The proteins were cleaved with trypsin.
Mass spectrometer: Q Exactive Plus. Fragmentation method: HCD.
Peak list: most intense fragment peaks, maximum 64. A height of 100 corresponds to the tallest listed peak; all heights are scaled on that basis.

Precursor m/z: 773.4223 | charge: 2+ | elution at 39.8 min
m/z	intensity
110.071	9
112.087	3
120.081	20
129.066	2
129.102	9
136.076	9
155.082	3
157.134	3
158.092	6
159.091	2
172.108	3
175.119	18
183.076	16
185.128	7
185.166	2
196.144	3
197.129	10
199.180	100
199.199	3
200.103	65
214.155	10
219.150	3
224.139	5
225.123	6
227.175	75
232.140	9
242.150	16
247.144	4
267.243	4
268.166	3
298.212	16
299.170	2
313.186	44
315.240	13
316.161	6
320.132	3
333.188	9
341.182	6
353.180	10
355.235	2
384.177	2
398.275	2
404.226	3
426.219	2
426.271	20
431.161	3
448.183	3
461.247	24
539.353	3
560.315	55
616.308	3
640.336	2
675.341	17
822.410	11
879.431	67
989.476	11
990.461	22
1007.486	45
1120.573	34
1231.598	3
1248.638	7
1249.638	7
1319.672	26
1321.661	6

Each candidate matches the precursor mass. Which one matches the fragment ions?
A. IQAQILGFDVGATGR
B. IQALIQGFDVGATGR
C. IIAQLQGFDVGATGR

It is C, IIAQLQGFDVGATGR.

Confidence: firm
Peak annotations: 112.087 is imm(R-NH3), 120.081 is imm(F), 129.066 is int. GA, 157.134 is int. IA-CO, 158.092 is y1-NH3, 172.108 is int. AQ-CO, 175.119 is y1, 185.128 is int. IA, 199.180 is a2, 200.103 is int. AQ, 214.155 is int. QL-CO, 227.175 is b2, 232.140 is y2, 242.150 is int. QL, 298.212 is b3, 299.170 is int. LQG, 313.186 is int. IAQ, 316.161 is y3-NH3, 333.188 is y3, 398.275 is a4, 404.226 is y4, 426.271 is b4, 448.183 is int. QGFD, 461.247 is y5, 539.353 is b5, 560.315 is y6, 616.308 is y12-NH3++, 675.341 is y7, 822.410 is y8, 879.431 is y9, 989.476 is y10-H2O, 990.461 is y10-NH3, 1007.486 is y10, 1120.573 is y11, 1231.598 is y12-NH3, 1248.638 is y12, 1249.638 is y12 isotope, 1319.672 is y13